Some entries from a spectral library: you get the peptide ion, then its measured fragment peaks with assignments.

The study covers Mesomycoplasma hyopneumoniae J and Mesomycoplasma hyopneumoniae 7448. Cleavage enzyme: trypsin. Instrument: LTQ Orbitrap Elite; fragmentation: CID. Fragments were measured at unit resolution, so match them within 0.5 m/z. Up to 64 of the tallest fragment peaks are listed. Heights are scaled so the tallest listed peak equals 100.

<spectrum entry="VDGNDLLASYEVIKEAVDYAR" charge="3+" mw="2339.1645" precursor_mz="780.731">
<MZ>409.26 476.36 484.25 524.27 596.28 597.31 623.41 682.49 694.38 709.37 710.33 727.36 728.49 745.67 761.13 762.29 763.28 765.50 767.72 769.18 772.16 790.98 796.15 805.60 807.62 808.45 814.07 815.55 819.50 820.49 821.77 823.59 824.47 827.45 836.15 840.84 846.63 847.82 850.05 850.89 852.35 854.76 859.54 864.18 865.17 867.26 869.57 872.65 881.85 891.65 902.43 907.27 909.66 920.45 921.12 946.84 978.26 1035.01 1035.72 1055.25 1063.86 1064.59 1113.14 1121.35</MZ>
<int>7 4 4 4 5 5 6 3 4 4 6 4 11 5 6 5 10 5 4 10 34 3 5 5 88 7 5 4 6 3 4 13 9 5 3 6 3 3 5 6 6 5 3 100 11 3 5 3 3 4 3 4 5 25 20 5 26 5 6 3 69 4 3 30</int>
<ion>"y3" "" "" "y4" "" "" "y5" "" "y6" "" "" "b7" "y12(2+)" "" "" "" "y13-H2O(2+) or y13-NH3(2+)" "" "" "" "y13(2+)" "" "" "" "y14(2+)" "" "" "" "" "" "" "y7" "" "" "" "" "" "" "" "" "" "" "" "y15(2+)" "" "" "" "" "" "" "" "" "" "y16(2+)" "" "" "y17(2+)" "" "" "" "y19(2+)" "y9" "" "y20(2+)"</ion>
</spectrum>
Probability: 0.99

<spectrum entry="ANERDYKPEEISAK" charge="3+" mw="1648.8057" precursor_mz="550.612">
<MZ>292.10 387.09 387.72 429.36 439.29 466.14 487.61 512.06 513.29 516.91 520.74 523.85 532.70 533.34 536.03 536.79 537.67 538.73 539.97 541.60 542.46 543.29 544.62 565.50 573.62 582.01 584.51 586.20 587.22 590.08 594.33 596.71 598.10 599.52 600.28 601.18 602.98 605.53 608.04 610.16 614.24 616.82 617.42 620.09 621.86 626.39 637.51 639.18 651.92 661.84 668.20 672.67 674.06 676.43 695.85 723.58 732.48 749.26 750.42 752.34 761.40 773.40 774.37 877.45</MZ>
<int>13 46 6 5 7 6 6 8 8 7 6 5 81 22 7 16 7 8 6 7 7 7 7 6 6 5 5 100 20 7 9 11 9 5 8 10 9 8 9 8 7 7 7 6 10 10 6 5 5 5 8 5 6 7 7 6 8 31 6 7 13 84 24 26</int>
<ion>"" "y7(2+)" "" "" "" "" "" "" "" "" "" "" "y9(2+)" "" "" "" "" "" "" "" "" "" "" "" "" "" "" "b5" "b5 13C" "" "" "" "" "" "" "" "" "" "b10-H2O(2+)" "" "" "" "" "" "" "" "" "" "" "" "" "" "" "y6" "" "" "" "b6" "b6 13C" "" "" "y7" "y7 13C" "b7"</ion>
</spectrum>
Probability: 0.99